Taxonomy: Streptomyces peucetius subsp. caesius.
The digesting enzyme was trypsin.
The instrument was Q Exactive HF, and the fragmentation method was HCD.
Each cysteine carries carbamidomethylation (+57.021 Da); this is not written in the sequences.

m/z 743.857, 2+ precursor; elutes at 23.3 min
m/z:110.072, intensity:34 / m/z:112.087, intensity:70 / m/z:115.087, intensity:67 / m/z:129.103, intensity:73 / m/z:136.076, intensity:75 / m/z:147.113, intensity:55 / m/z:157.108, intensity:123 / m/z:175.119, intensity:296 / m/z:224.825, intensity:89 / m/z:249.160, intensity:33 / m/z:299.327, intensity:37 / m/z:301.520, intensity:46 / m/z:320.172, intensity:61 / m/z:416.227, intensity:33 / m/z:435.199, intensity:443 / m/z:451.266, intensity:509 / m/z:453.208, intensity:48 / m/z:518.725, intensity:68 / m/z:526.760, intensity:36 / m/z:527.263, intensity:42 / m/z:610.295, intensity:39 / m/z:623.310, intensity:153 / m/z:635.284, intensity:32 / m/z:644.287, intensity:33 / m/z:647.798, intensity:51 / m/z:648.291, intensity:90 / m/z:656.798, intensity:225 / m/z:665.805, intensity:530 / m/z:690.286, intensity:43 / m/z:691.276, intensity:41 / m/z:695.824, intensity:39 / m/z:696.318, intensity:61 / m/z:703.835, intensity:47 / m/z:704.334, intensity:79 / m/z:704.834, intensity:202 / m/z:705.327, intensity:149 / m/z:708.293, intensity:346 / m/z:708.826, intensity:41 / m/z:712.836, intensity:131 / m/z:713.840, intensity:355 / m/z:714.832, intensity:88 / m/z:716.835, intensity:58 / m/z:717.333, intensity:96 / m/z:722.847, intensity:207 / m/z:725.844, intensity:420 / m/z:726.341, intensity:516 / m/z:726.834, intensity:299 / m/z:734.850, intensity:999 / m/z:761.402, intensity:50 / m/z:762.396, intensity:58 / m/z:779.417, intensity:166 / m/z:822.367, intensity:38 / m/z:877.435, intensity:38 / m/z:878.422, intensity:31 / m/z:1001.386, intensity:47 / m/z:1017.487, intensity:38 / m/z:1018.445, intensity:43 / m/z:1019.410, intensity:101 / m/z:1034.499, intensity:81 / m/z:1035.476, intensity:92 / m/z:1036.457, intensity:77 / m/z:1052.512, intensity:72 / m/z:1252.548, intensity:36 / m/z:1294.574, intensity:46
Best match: RYDTGDRGDYLR (prob. 99%)
Modifications: none
Elemental formula: C62H95N21O22
Matched intensity: 56%
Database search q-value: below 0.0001
Precursor neutral mass: 1485.699 Da
What each peak is:
734.850,precursor-H2O²⁺
665.805,y11²⁺
451.266,y3
435.199,b3
708.293,b6
175.119,y1
656.798,b11²⁺
779.417,y6
623.310,y5
157.108,y1-H2O
1019.410,b9-NH3
1035.476,y9-NH3
648.291,b11-NH3²⁺
1034.499,y9-H2O
136.076,imm. Y
1052.512,y9
112.087,imm. R-NH3
518.725,b9²⁺
320.172,b2
762.396,y6-NH3
647.798,b11-H2O²⁺
761.402,y6-H2O
1294.574,b11-H2O
690.286,b6-H2O
527.263,y9²⁺ iso1
526.760,y9²⁺